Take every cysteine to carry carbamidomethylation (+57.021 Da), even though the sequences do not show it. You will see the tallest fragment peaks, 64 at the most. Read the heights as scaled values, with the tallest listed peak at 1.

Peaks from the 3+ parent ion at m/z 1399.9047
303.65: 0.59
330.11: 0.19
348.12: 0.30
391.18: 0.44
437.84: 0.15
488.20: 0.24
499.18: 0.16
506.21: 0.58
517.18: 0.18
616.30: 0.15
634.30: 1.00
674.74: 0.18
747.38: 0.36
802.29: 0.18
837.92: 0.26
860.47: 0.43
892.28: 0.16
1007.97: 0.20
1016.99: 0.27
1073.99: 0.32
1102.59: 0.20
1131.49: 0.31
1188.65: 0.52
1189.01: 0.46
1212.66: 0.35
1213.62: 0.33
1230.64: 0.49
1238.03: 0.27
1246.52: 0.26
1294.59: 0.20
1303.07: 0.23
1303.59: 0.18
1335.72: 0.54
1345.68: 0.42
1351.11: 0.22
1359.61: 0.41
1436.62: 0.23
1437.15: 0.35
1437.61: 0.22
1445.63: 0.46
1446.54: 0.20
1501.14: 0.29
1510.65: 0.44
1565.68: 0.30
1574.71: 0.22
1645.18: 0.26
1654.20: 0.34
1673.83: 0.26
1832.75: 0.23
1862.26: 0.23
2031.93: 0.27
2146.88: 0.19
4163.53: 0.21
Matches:
- MESEGGADDSAEEGDLLDDDDNEDRGDDQLELIKDDEK | 0.99
Intensity explained: 62%
Cleavages seen: 20 of 37
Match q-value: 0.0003
Protein: Heterogeneous nuclear ribonucleoproteins C1/C2 (HNRNPC, P07910)
Location: 251-288
Species: Homo sapiens
Stretches of unproven order: M1-S3, E4-G5, G6-D9, S10-E13, G14-D15, N22-D24, R25-D27, L30-E31, D36-K38
Fragment matches: 391.18 y3, 506.21 y4, 634.30 y5, 747.38 y6, 860.47 y7, 1102.59 y9, 1230.64 y10, 1345.68 y11, 1673.83 y14, 2031.93 y17, 1073.99 y18++, 1131.49 y19++, 1189.01 y20++, 1246.52 y21++, 1303.07 y22++, 1359.61 y23++, 1445.63 y25++, 1832.75 y33++, 348.12 b3, 892.28 b9, 488.20 y4-H2O, 616.30 y5-H2O, 1213.62 y10-NH3, 1007.97 y17-NH3++, 1238.03 y21-NH3++, 1351.11 y23-NH3++, 1436.62 y25-H2O++, 1501.14 y26-H2O++, 1565.68 y27-H2O++, 1645.18 y29-NH3++, 330.11 b3-H2O

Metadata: The study's record names Caenorhabditis elegans and Homo sapiens. The proteins underwent trypsin digestion. Which instrument and fragmentation? Q Exactive HF and HCD.